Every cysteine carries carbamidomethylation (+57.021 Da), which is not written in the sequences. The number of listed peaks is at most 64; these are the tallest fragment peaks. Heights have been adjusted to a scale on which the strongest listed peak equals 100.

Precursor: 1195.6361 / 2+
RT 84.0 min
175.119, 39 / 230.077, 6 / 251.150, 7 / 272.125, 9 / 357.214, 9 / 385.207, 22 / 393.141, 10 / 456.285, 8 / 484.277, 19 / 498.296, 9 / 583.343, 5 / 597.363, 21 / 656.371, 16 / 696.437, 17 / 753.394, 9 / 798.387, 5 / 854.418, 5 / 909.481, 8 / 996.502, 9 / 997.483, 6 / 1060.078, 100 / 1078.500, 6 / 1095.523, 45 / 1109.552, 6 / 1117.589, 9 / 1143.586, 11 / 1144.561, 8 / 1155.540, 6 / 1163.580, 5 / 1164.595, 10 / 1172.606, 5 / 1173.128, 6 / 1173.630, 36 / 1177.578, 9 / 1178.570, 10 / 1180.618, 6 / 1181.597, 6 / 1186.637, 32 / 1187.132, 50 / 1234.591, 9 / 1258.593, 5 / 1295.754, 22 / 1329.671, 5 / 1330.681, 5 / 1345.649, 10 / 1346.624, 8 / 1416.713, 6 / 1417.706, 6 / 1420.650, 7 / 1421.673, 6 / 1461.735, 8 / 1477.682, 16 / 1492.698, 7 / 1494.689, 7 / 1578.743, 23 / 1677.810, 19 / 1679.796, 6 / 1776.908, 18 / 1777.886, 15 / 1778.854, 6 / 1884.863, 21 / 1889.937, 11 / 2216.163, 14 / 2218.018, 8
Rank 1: VGDLVIVVTGWRPGSGYTNIMR, 90%
Formula: C107H172N30O30S
Mass error: +0.0 ppm
Share of listed intensity explained: 60%
Protein: Pyruvate kinase PKLR (Pklr, P53657)
Protein positions: 548-569
Protein's organism: Mus musculus
Observed mass: 2389.258 Da
Order not shown by the fragments: V1-G2, T9-R12, P13-S15, G16-M21
Fragment matches:
175.119	y1
272.125	b3
357.214	a4
385.207	b4
456.285	a5
484.277	b5
597.363	b6
696.437	b7
798.387	y14(2+)
854.418	y7
1060.078	y19(2+)
1078.500	y10-17
1095.523	y10
1117.589	y20(2+)
1186.637	prec-18(2+)
1187.132	prec-17(2+)
1234.591	y11-17
1295.754	b12
1477.682	y13-17
1578.743	y14-17
1677.810	y15-17
1776.908	y16-17
1889.937	y17-17
2216.163	b21

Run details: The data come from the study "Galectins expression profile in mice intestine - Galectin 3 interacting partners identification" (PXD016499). Sample organism: Mus musculus. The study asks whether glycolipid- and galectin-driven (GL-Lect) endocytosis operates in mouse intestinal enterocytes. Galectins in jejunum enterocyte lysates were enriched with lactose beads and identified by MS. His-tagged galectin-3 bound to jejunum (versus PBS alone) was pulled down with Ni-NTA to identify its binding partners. Sample details: strain: C57BL/6; material: jejunum enterocytes. The sample was digested using trypsin. Note that fragmentation was by HCD.